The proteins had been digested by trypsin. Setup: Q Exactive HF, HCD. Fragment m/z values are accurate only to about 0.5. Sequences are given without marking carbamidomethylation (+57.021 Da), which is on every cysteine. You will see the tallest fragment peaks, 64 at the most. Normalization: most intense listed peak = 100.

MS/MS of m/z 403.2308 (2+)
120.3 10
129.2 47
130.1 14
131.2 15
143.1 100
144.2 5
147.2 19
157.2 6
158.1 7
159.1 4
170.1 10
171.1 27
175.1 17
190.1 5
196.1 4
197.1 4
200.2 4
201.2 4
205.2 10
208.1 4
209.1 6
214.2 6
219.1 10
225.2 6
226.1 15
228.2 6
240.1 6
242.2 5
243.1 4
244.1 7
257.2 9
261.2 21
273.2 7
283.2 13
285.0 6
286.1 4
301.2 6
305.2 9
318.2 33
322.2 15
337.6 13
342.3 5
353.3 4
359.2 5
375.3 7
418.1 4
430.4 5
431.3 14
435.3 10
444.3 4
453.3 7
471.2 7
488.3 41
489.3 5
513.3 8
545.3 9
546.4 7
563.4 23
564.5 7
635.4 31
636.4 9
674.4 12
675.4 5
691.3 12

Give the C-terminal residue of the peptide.
Lysine, K.

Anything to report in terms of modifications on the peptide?
No reportable modification.

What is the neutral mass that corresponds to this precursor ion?
804.447 Da, found by subtracting 1.00728 from the m/z and multiplying the difference by 2.

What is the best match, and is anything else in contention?
1) AVFGLGNK - very strong

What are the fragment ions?
ion	m/z
a2	143.1
y1-H2O	129.2
y5	488.3
y3 or b3	318.2
y6	635.4
b2	171.1
y2	261.2
y1	147.2
y4	431.3
y6 isotope	636.4
b6	545.3
b4	375.3
y5 isotope	489.3

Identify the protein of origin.
NADPH--cytochrome P450 reductase (POR, P16435), residues 169 to 176.

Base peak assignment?
At m/z 143.1: a2, corresponding to the first 2 residues (AV), charge 1+, minus CO.

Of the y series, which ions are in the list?
y1, y2, y4, y5 and y6.

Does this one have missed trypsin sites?
Missed cleavages: none.